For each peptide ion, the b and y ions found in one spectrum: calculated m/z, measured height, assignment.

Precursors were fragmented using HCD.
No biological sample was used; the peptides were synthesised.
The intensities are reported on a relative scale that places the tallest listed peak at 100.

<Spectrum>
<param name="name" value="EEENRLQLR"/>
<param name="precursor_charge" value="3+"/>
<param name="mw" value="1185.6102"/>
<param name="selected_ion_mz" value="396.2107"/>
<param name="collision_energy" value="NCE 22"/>
<MZ>144.605 175.119 208.634 259.092 265.176 288.203 329.643 343.227 388.135 400.248 416.262 464.770 529.291 658.279 771.363</MZ>
<I>0.6 7.7 1.3 2.7 2.3 29.2 0.1 36.7 0.1 100.0 25.2 95.1 7.0 0.1 0.3</I>
<label>"y2++" "y1" "y3++" "b2" "y4++" "y2" "b5++" "y5++" "b3" "y6++" "y3" "y7++" "y8++" "b5" "b6"</label>
</Spectrum>

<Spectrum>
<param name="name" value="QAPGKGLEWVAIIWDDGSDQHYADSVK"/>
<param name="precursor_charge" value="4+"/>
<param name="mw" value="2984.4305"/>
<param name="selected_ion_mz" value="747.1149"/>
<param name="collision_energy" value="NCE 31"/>
<MZ>147.113 200.103 246.181 333.213 410.203 448.240 484.253 519.277 533.788 569.306 575.262 579.257 603.773 625.848 661.286 682.341 718.800 781.420 811.840 819.400 868.382 924.924 929.452 947.458 960.442 967.500 1062.485 1137.605 1206.539 1321.566 1436.592 1622.672</MZ>
<I>20.7 26.8 4.1 22.0 2.4 9.8 5.5 13.3 9.3 19.4 3.1 3.4 16.8 3.6 22.8 11.3 43.2 4.9 100.0 21.8 40.5 15.8 16.5 9.2 17.4 8.2 6.5 5.5 7.6 7.7 12.0 5.6</I>
<label>"y1" "b2" "y2" "y3" "y7++" "y4" "b9++" "y5" "b10++" "b11++" "y10++" "y15+++" "y11++" "b12++" "y12++" "y6" "y13++" "b8" "y14++" "y7" "y15++" "y16++" "y25+++" "y8" "y17++" "b9" "y9" "b11" "y11" "y12" "y13" "y14"</label>
</Spectrum>

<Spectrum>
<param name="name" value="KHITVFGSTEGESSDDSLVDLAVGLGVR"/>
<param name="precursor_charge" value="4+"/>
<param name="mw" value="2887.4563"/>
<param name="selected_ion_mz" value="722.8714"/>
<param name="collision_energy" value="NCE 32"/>
<MZ>127.087 175.119 266.161 274.187 300.695 331.209 379.245 444.293 501.314 550.790 579.361 600.383 643.822 671.420 687.338 726.430 758.404 788.368 845.881 870.483 889.397 899.531 945.939 995.474 998.599 1052.987 1100.573</MZ>
<I>4.1 27.5 4.3 8.4 3.2 29.2 6.9 19.3 100.0 3.9 8.8 66.5 8.1 56.4 13.0 6.9 5.1 5.7 7.8 12.0 28.4 43.7 14.8 8.4 11.0 30.7 5.6</I>
<label>"b3+++" "y1" "b2" "y2" "y6++" "y3" "b3" "y4" "y5" "b10++" "b5" "y6" "b12++" "y7" "b13++" "b6" "y15++" "b15++" "b16++" "b8" "b17++" "y9" "b18++" "b19++" "y10" "b20++" "b10"</label>
</Spectrum>

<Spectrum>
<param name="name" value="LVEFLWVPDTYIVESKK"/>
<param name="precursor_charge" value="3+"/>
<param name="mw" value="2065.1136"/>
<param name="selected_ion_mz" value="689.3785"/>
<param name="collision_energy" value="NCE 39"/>
<MZ>147.113 213.160 275.208 342.202 362.240 489.271 491.282 590.351 602.355 639.851 703.435 788.434 789.432 866.498 967.546 1082.573 1179.626 1278.694 1464.773</MZ>
<I>16.4 86.5 11.0 35.4 29.9 20.3 33.2 40.1 7.2 3.7 31.0 6.1 2.5 14.3 27.1 16.8 100.0 12.7 2.8</I>
<label>"y1" "b2" "y2" "b3" "y3" "b4" "y4" "y5" "b5" "y11++" "y6" "b6" "y13++" "y7" "y8" "y9" "y10" "y11" "y12"</label>
</Spectrum>

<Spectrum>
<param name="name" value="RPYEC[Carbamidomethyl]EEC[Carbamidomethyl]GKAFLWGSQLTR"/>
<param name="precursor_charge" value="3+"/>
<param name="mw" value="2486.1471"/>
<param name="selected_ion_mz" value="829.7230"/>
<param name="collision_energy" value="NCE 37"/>
<MZ>175.119 254.161 276.167 389.251 517.309 546.267 604.341 655.269 661.363 690.787 706.298 764.321 835.340 847.442 960.526 964.383 1107.595 1124.414 1178.632 1181.435 1309.530 1363.748 1380.567</MZ>
<I>18.3 4.6 4.0 5.5 5.6 15.9 8.0 3.5 61.6 37.2 9.2 7.7 18.4 100.0 53.2 31.7 55.8 18.8 50.7 32.2 10.2 5.1 4.6</I>
<label>"y1" "b2" "y2" "y3" "y4" "b4" "y5" "b10++" "y6" "b11++" "b5" "b12++" "b6" "y7" "y8" "b7" "y9" "b8" "y10" "b9" "b10" "y12" "b11"</label>
</Spectrum>

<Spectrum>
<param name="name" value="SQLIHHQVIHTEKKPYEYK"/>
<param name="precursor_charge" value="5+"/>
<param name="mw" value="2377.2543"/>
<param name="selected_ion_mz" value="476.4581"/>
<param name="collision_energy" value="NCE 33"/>
<MZ>147.113 216.098 310.176 315.175 329.182 350.171 395.877 414.219 439.219 441.563 472.259 478.266 593.311 600.653 602.282 646.339 661.841 699.335 716.384 718.383 827.430 831.946 900.476</MZ>
<I>59.2 78.3 64.5 10.1 13.4 69.4 11.3 20.1 12.2 19.7 12.0 32.0 25.6 49.5 28.9 52.4 36.7 100.0 18.4 20.4 20.0 17.9 13.9</I>
<label>"y1" "b2" "y2" "b8+++" "b3" "y5++" "y9+++" "y6++" "y3" "y10+++" "b8++" "y7++" "y9++" "y14+++" "y4" "y15+++" "y10++" "y5" "b6" "y11++" "y6" "y13++" "y14++"</label>
</Spectrum>

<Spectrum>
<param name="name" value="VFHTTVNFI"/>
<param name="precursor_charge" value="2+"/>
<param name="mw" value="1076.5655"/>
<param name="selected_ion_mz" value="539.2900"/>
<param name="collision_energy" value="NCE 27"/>
<MZ>132.102 247.144 279.170 384.203 400.208 473.743 485.251 586.298 685.367 799.410 946.478</MZ>
<I>49.8 3.5 51.4 14.4 12.7 9.0 11.2 13.0 26.2 100.0 42.3</I>
<label>"y1" "b2" "y2" "b3" "b7++" "b8++" "b4" "b5" "b6" "b7" "b8"</label>
</Spectrum>

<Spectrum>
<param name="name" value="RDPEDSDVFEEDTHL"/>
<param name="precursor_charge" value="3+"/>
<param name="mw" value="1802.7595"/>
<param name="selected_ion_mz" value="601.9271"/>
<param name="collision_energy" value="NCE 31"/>
<MZ>132.102 249.619 269.161 272.135 307.132 350.648 369.188 370.208 372.164 408.162 445.698 457.696 485.235 495.232 498.231 531.230 596.262 613.258 614.278 700.290 743.321 815.317 890.389 914.385 989.457 1061.453 1104.484 1190.496 1191.516</MZ>
<I>1.0 1.4 22.4 10.5 4.1 1.4 1.9 13.0 0.8 1.7 5.2 0.7 9.5 0.6 11.3 0.4 7.8 18.6 23.7 4.7 26.0 100.0 26.7 31.1 1.9 4.1 0.5 0.6 0.3</I>
<label>"y1" "b4++" "y2" "b2" "b5++" "b6++" "b3" "y3" "y6++" "b7++" "y7++" "b8++" "y4" "y8++" "b4" "b9++" "y10++" "b5" "y5" "b6" "y6" "b7" "y7" "b8" "y8" "b9" "y9" "b10" "y10"</label>
</Spectrum>

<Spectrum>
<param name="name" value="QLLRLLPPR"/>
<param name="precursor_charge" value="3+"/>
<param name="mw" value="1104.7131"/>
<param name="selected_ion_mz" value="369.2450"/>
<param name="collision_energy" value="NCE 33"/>
<MZ>175.119 185.116 242.150 256.171 272.172 369.224 376.250 432.793 466.308 482.309 489.335 511.335 595.393 624.419</MZ>
<I>55.5 6.4 0.6 0.7 22.3 100.0 7.5 37.5 5.3 9.2 17.9 2.6 9.6 2.1</I>
<label>"y1" "y3++" "b2" "b4++" "y2" "y3" "y6++" "y7++" "b8++" "y4" "y8++" "b4" "y5" "b5"</label>
</Spectrum>

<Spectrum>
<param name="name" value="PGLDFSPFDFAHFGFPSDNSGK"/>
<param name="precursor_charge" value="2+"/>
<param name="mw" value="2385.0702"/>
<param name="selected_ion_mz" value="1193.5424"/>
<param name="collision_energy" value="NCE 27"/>
<MZ>291.166 383.193 405.209 520.236 530.261 617.293 704.321 851.389 861.414 885.400 908.411 928.916 976.441 1002.450 1055.479 1059.963 1116.505 1145.016 1192.538 1194.547 1263.575 1331.605 1410.644 1478.674 1525.671 1682.764 1769.792 1856.824 1981.875</MZ>
<I>0.7 5.5 4.1 1.7 2.2 3.6 10.8 0.8 0.8 1.4 3.4 1.3 4.4 3.5 4.5 1.1 0.9 0.8 3.4 100.0 1.9 2.9 4.2 1.8 0.7 4.0 4.2 1.8 1.3</I>
<label>"y3" "b4" "y4" "y5" "b5" "b6" "y7" "y8" "b8" "y16++" "y9" "y17++" "b9" "y18++" "y10" "y19++" "y20++" "y21++" "y11" "b11" "y12" "b12" "y13" "b13" "y14" "b15" "y16" "y17" "b18"</label>
</Spectrum>

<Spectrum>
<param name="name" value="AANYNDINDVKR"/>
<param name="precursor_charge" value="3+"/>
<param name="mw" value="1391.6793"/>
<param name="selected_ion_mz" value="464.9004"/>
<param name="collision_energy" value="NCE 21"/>
<MZ>143.081 175.119 257.124 316.180 372.722 402.282 420.188 430.235 487.257 517.309 568.788 625.810 631.352 661.328 973.506</MZ>
<I>23.6 3.7 7.9 1.8 3.8 1.6 1.7 8.8 30.1 1.8 40.5 100.0 4.9 19.5 3.4</I>
<label>"b2" "y1" "b3" "y5++" "y6++" "y3" "b4" "y7++" "y8++" "y4" "y9++" "y10++" "y5" "y11++" "y8"</label>
</Spectrum>